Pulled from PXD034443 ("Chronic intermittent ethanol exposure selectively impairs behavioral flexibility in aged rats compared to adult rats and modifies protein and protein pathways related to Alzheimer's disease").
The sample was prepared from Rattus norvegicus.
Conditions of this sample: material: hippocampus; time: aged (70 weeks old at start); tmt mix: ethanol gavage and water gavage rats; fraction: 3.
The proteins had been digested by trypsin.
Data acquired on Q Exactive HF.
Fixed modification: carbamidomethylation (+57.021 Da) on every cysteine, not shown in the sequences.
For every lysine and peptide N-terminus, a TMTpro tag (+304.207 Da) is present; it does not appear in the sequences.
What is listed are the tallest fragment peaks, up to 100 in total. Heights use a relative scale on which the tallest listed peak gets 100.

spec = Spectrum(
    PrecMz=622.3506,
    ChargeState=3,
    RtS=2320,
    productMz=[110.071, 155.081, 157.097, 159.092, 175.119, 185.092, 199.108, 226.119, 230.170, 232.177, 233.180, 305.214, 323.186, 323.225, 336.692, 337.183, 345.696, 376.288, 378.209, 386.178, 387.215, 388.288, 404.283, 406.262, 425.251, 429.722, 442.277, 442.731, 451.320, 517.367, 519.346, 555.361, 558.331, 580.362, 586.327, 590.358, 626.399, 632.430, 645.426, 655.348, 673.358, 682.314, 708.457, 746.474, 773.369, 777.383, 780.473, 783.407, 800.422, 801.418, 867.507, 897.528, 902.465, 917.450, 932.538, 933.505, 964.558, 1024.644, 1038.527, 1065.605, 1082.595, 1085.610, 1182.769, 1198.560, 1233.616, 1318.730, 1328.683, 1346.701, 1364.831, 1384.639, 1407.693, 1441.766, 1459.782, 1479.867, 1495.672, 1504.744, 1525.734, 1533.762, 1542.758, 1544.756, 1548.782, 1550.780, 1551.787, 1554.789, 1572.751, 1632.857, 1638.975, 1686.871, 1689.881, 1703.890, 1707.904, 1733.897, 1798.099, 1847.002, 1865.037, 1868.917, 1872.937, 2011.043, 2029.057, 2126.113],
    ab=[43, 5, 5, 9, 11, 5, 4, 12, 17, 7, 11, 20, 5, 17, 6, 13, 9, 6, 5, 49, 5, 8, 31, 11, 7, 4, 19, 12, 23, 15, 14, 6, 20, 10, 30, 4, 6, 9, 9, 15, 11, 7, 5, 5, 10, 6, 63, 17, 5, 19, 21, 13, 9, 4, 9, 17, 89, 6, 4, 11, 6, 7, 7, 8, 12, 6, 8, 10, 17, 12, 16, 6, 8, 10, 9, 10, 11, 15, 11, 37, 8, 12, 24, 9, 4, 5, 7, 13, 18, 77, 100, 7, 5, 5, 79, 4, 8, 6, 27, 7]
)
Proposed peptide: TIINADKDGD(-h2o)GR
Certainty: about even, 40%
Close rivals: none in contention
Fragment ions:
175.119  y(1)
305.214  tag ion
386.178  y(4)
406.262  b(1)
519.346  b(2)
632.430  b(3)
746.474  b(4)
932.538  b(6)
933.505  y(6)
1233.616  y(9)
1328.683  y(10)-H2O
1346.701  y(10)
1364.831  b(7)
1441.766  y(11)-H2O
1459.782  y(11)
1479.867  b(8)
1865.037  prec